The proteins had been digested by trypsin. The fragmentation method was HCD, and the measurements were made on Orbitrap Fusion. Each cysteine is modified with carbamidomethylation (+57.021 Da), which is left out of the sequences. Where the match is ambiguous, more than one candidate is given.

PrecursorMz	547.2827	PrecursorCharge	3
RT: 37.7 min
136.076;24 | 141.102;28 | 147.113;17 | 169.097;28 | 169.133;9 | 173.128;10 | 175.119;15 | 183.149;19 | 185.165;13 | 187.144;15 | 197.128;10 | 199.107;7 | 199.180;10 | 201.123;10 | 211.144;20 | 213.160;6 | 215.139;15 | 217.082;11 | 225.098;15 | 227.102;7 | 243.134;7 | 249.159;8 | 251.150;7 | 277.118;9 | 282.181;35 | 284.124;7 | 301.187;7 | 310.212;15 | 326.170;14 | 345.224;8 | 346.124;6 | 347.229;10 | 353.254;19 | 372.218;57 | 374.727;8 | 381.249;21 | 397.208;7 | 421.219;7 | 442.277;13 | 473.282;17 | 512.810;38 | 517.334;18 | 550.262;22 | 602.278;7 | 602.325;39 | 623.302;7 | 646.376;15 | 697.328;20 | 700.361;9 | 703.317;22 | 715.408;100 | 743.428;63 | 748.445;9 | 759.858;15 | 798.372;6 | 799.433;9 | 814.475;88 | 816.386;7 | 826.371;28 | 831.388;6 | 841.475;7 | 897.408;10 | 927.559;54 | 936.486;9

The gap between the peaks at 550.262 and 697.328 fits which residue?
The spacing of 147.066 matches phenylalanine (F), whose residue mass is 147.068.

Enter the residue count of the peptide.
15 residues long.

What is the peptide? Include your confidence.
{"SHPVEFEAPEGITVK": 0.99}

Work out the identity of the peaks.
{"743.43": "y7", "372.22": "y7++", "826.37": "b7", "550.26": "b5", "697.33": "b6", "517.33": "y5", "147.11": "y1", "225.10": "b2", "646.38": "y6", "326.17": "internal-PVE", "897.41": "b8", "347.23": "y3", "602.28": "internal-PVEFE", "397.21": "internal-PEGI", "284.12": "internal-PEG", "421.22": "b4", "798.37": "a7"}